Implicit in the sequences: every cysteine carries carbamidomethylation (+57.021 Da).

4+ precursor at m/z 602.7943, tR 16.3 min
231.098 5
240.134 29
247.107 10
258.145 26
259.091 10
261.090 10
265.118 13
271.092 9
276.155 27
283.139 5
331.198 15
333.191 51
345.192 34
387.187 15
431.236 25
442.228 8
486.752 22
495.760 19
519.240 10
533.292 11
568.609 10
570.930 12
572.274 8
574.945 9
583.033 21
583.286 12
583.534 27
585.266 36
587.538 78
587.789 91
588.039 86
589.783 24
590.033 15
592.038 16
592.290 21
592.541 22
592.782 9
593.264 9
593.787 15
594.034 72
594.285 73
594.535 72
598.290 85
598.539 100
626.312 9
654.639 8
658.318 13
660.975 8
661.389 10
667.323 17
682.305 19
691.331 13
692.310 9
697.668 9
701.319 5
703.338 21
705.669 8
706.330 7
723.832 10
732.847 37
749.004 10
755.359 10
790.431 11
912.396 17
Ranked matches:
1) (carb)-EKKEEEKMEVDEAEKKEEK (prob. 99%)
Calculated mass: 2407.1425 Da; Share of listed intensity explained: 30%; Backbone bonds with an ion: 9 of 18; From protein: 26S proteasome non-ATPase regulatory subunit 1 (PSMD1, Q99460); Species: Homo sapiens; Residues the ladder does not order: E1-K2, K3-K7, E9-D11, K16-E17, E18-K19
Interpreted peaks:
276.155 → y2
533.292 → y4
661.389 → y5
331.198 → y5++
790.431 → y6
431.236 → y7++
495.760 → y8++
667.323 → y11++
732.847 → y12++
703.338 → y17+++
258.145 → y2-H2O
387.187 → y3-H2O
486.752 → y8-H2O++
658.318 → y11-H2O++
283.139 → b2-H2O
701.319 → b11-NH3++
598.290 → prec-H2O++++
598.539 → prec-NH3++++

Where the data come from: Sample species: Homo sapiens. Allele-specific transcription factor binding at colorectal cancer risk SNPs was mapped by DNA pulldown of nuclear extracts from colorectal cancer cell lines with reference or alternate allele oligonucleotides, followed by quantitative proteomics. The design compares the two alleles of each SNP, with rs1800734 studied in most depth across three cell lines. Sample details: strain: LoVo. Enzymatic digestion was performed using trypsin. Fragmentation mode: HCD.